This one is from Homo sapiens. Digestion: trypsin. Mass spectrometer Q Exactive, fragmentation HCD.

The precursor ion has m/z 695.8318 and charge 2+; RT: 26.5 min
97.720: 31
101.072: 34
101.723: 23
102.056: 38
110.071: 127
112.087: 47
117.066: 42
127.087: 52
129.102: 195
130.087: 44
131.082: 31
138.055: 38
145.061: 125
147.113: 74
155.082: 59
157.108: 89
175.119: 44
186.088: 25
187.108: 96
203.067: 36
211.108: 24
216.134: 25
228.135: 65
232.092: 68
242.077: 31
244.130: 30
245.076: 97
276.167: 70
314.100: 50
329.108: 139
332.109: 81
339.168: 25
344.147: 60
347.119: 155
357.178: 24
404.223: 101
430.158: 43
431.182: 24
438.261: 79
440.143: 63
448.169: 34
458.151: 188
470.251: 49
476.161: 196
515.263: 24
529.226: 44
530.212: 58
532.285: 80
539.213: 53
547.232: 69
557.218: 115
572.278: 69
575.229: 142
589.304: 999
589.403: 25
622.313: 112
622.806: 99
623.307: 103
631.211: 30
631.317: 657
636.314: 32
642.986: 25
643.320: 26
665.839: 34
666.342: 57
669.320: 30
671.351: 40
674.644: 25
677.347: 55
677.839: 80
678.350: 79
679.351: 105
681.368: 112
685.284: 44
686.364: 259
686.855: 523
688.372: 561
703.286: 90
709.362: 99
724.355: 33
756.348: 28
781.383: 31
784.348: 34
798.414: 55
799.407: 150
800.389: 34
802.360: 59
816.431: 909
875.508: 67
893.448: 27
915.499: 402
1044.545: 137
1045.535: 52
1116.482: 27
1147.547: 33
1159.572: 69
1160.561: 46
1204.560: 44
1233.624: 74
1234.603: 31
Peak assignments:
  101.072 imm. Q
  102.056 y1-H2O
  112.087 imm. R-NH3
  117.066 a2
  145.061 b2
  186.088 internal GQ
  203.067 internal SD
  228.135 internal VQ
  232.092 b3
  245.076 internal DE
  276.167 y2
  314.100 internal SDE-H2O
  329.108 b4-H2O
  332.109 internal SDE
  339.168 internal EVQ-H2O
  344.147 internal DEV
  347.119 b4
  357.178 internal EVQ
  404.223 y3
  448.169 a5
  458.151 b5-H2O
  476.161 b5
  532.285 y4
  547.232 a6
  557.218 b6-H2O
  572.278 y5-NH3
  575.229 b6
  589.304 y5
  671.351 y6-NH3
  685.284 b7-H2O
  688.372 y6
  703.286 b7
  784.348 b8-H2O
  798.414 y7-H2O
  799.407 y7-NH3
  802.360 b8
  816.431 y7
  915.499 y8
  1044.545 y9
  1159.572 y10
Top hit: SGSDEVQVGQQRT
Confidence: 0.99
Elemental formula: C54H91N19O24; Theoretical neutral mass: 1389.6484 Da; Precursor mass error: +0.4 ppm; Matched intensity: 56%; Source protein: Complement C3 (C3, P01024); Taxon: Homo sapiens; Neutral mass: 1389.649 Da; Stretches of unproven order: S1-G2, R12-T13